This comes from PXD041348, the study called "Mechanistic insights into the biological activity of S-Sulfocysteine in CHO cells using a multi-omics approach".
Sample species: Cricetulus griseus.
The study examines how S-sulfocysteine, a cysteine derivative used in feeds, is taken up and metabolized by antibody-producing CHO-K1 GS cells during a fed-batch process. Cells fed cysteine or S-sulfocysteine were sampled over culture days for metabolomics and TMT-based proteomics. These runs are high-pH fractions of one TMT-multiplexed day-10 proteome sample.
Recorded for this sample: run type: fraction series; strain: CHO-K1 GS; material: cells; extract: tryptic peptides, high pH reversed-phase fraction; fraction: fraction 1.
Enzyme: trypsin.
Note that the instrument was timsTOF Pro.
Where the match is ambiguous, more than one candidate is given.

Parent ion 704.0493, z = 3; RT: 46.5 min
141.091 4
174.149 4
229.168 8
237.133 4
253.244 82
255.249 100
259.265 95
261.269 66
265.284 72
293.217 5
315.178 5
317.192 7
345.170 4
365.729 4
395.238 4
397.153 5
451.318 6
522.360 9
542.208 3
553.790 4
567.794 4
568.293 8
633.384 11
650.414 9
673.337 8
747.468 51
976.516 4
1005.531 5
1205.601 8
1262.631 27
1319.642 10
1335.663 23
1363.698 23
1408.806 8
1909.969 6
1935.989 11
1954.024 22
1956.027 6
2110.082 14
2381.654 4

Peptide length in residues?
Number of residues: 14.

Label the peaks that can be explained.
451.318 y(1), 522.360 y(2), 650.414 y(3), 747.468 y(4), 1005.531 b(6), 567.794 b(7)²⁺, 1205.601 b(8), 1262.631 b(9), 1363.698 b(10), 633.384 y(3)-NH3, 317.192 y(3)-NH3²⁺, 365.729 y(4)-NH3²⁺, 673.337 b(10)-H2O²⁺

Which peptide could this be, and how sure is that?
(tmtpro)-RNETAEEAGTPQAK(tmtpro)
Match probability: 99%